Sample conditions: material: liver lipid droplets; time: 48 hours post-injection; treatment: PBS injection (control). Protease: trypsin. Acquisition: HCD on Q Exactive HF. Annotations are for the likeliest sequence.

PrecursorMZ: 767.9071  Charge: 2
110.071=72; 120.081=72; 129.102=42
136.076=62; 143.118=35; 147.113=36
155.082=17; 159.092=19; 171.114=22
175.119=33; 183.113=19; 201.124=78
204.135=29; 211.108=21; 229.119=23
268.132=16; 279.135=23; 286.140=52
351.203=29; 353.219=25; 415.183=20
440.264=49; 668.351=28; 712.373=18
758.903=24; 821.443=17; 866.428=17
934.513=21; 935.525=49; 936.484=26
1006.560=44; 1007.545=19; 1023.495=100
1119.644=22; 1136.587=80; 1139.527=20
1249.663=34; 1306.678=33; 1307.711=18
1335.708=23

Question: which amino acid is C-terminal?
Lysine, i.e. K.

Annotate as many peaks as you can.
ion	m/z
imm(F)	120.081
y1-H2O	129.102
internal GL-CO	143.118
y1	147.113
internal GL	171.114
a2	201.124
y2	204.135
b2-H2O	211.108
b2	229.119
b3-H2O	268.132
b3	286.140
y3	351.203
parent-H2O²⁺	758.903
y7	821.443
y9	1023.495
y10	1136.587
y11	1249.663
y12	1306.678

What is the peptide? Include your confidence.
- EVGLLSDEVELFGK 99%

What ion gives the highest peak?
The ion at m/z 1023.495 is y9, corresponding to the last 9 residues (SDEVELFGK), charge 1+.